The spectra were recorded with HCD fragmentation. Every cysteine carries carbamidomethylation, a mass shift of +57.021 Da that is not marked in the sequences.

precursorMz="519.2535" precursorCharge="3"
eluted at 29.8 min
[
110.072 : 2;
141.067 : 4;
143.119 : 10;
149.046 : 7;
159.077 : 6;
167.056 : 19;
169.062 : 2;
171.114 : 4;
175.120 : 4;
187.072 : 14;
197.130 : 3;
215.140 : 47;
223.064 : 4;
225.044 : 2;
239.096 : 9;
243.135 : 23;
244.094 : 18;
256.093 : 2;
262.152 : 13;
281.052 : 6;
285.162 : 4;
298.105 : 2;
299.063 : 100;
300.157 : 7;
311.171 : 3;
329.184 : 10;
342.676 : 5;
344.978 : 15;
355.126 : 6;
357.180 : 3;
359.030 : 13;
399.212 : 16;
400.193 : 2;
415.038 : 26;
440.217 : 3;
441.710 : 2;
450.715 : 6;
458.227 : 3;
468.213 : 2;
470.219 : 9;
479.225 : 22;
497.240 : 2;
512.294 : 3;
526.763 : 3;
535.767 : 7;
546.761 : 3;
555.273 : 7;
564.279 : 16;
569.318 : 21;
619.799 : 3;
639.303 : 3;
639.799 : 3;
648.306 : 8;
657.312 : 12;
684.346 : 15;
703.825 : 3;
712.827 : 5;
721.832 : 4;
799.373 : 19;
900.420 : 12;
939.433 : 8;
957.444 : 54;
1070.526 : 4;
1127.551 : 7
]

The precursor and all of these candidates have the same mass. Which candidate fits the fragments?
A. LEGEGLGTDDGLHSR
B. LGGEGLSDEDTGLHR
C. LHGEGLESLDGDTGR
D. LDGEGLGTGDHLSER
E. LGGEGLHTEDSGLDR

Which one? A, LEGEGLGTDDGLHSR.

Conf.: confident, 99%
Peak identities: 110.072 = imm(H); 141.067 = int(GT-H2O); 143.119 = int(GL-CO); 159.077 = int(GT); 169.062 = int(EG-H2O); 171.114 = int(GL); 175.120 = y1; 187.072 = int(EG); 215.140 = a2; 243.135 = b2; 244.094 = int(GEG); 262.152 = y2; 285.162 = y5 2+; 300.157 = b3; 329.184 = int(GLGT); 342.676 = y6 2+; 357.180 = int(GEGL); 399.212 = y3; 400.193 = y7 2+; 441.710 = y8-H2O 2+; 450.715 = y8 2+; 468.213 = b5-H2O; 470.219 = y9-H2O 2+; 479.225 = y9 2+; 512.294 = y4; 526.763 = y10-H2O 2+; 535.767 = y10 2+; 555.273 = y11-H2O 2+; 564.279 = y11 2+; 569.318 = y5; 619.799 = y12-H2O 2+; 648.306 = y13-H2O 2+; 657.312 = y13 2+; 684.346 = y6; 712.827 = y14-H2O 2+; 721.832 = y14 2+; 799.373 = y7; 900.420 = y8; 939.433 = y9-H2O; 957.444 = y9; 1070.526 = y10; 1127.551 = y11